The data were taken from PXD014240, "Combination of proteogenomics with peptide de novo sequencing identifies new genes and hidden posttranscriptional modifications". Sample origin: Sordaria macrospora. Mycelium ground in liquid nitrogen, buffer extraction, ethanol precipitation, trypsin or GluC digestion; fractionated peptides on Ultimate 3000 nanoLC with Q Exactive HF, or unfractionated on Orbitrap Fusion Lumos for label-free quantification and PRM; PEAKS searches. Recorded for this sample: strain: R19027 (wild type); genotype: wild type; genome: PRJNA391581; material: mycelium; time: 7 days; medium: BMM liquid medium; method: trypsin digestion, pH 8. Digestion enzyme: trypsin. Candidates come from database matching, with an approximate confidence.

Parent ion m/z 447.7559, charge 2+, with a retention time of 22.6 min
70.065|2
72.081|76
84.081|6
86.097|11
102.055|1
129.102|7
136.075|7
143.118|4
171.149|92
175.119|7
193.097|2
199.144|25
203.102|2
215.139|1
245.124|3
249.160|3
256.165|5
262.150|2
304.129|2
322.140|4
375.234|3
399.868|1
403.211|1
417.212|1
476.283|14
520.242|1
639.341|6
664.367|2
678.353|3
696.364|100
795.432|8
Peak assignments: 175.12 y1 +R, 262.15 y2 +S, 375.23 y3 +I, 476.28 y4 +T, 639.34 y5 +Y, 696.36 y6 +G, 795.43 y7 +V, 199.14 b2 +VV, 256.17 b3 +G, 245.12 y2-NH3, 678.35 y6-H2O, 171.15 a2, 215.14 int TI, 304.13 int GYT-H2O, 322.14 int GYT, 72.08 imm. V, 86.10 imm. L/I, 136.08 imm. Y
Candidates, best first:
* VVGYTISR - very high
Molecular formula: C40H67N11O12 | Monoisotopic mass: 893.4971 Da | Intensity explained: 91% | Source protein: NAD(P)-binding domain-containing protein (SMACR_02066, A0A8S8ZVB2) | Precursor neutral mass: 893.497 Da | Order taken from the database: none